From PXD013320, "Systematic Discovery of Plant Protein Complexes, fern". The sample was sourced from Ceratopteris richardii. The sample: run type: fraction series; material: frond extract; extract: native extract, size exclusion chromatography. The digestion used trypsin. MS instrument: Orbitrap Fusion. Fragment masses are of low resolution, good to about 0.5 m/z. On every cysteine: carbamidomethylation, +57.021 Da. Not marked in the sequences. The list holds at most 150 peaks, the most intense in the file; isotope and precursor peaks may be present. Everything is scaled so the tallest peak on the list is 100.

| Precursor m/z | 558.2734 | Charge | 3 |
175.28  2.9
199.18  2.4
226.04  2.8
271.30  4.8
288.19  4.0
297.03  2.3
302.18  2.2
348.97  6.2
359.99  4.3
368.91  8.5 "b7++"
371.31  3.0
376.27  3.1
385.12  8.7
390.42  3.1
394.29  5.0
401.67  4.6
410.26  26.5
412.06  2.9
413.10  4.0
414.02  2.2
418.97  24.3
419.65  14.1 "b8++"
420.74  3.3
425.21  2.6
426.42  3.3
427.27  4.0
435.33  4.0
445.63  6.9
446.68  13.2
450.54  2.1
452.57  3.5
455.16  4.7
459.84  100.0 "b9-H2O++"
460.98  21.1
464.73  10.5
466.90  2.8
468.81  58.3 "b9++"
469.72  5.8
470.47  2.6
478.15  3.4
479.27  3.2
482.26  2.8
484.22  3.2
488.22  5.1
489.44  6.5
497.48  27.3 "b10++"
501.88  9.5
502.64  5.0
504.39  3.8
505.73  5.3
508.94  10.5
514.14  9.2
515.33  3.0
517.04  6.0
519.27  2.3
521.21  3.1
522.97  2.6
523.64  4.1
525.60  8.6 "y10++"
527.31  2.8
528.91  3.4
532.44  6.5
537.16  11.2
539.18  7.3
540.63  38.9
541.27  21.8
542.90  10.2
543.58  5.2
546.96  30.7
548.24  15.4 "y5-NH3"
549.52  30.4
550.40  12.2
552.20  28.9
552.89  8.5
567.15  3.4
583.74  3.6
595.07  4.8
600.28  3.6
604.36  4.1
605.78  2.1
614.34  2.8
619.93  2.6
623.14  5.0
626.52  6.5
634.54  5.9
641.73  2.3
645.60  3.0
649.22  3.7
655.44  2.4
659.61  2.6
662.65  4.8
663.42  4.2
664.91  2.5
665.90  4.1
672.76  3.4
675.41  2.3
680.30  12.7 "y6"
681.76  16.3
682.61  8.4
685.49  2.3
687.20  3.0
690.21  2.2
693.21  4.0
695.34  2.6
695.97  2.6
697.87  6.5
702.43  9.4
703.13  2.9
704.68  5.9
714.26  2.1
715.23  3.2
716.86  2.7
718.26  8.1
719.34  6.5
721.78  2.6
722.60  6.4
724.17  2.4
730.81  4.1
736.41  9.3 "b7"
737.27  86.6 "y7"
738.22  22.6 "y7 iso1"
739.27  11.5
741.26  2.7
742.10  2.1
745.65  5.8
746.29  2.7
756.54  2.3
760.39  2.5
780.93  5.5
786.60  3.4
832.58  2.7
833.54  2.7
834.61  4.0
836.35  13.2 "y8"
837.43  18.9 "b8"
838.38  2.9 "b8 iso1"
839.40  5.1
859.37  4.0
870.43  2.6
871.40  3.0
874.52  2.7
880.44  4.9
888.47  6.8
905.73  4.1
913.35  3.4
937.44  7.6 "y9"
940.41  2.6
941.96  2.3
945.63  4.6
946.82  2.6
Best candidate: GHDVTILTVGDESSDK (confidence 90%)
Modifications: none
Molecular formula: C69H113N19O29
Precursor error: +1.9 ppm
Matched intensity: 34%
Source protein: NAD-dependent epimerase/dehydratase domain-containing protein (KP509_26G018800, A0A8T2RKH5)
Location: 119-134
Protein's organism: Ceratopteris richardii
Order not fixed by the main ion series: G1-I6, D11-K16